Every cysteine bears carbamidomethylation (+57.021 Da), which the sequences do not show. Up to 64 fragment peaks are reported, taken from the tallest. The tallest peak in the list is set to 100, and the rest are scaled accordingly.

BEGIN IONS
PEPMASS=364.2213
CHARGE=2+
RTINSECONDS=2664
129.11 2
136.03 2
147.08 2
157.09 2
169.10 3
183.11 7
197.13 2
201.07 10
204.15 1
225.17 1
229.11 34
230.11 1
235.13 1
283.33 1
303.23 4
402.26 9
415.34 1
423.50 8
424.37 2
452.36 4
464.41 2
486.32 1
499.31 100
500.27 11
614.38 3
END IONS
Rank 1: LDPVVGK
Match probability: 0.99
PTMs: none
Formula: C33H58N8O10
Monoisotopic mass: 726.4276 Da
Explained intensity: 82%
Backbone bonds with an ion: 6 of 6
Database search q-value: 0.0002
Source protein: Uncharacterized protein (Bd2058, Q6MLF3)
Residues: 168-174
Organism: Bdellovibrio bacteriovorus
Explained peaks:
499.31	y5
229.11	b2
500.27	y5 M+1
201.07	a2
402.26	y4
303.23	y3
614.38	y6
147.08	y1
204.15	y2

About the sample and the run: The study tests whether the histone-fold protein Bd0055 is an abundant chromatin component in the predatory bacterium Bdellovibrio bacteriovorus. Label-free proteomics was done on whole cell extracts of attack-phase cells and on sucrose-gradient fractions (soluble top fraction versus nucleoid fraction) to measure protein abundance and nucleoid enrichment. This deposit holds whole cell extract runs and top-fraction runs, each in duplicate. Sample conditions: organism: Bdellovibrio bacteriovorus; material: cells; extract: sucrose gradient top fraction (soluble cytosolic proteins); method: LTQ Orbitrap Velos, CID, 120 min stepped gradient. Peptides were generated by digestion with trypsin. Fragmentation was carried out by CID. Expect fragment mass errors of up to 0.5 m/z.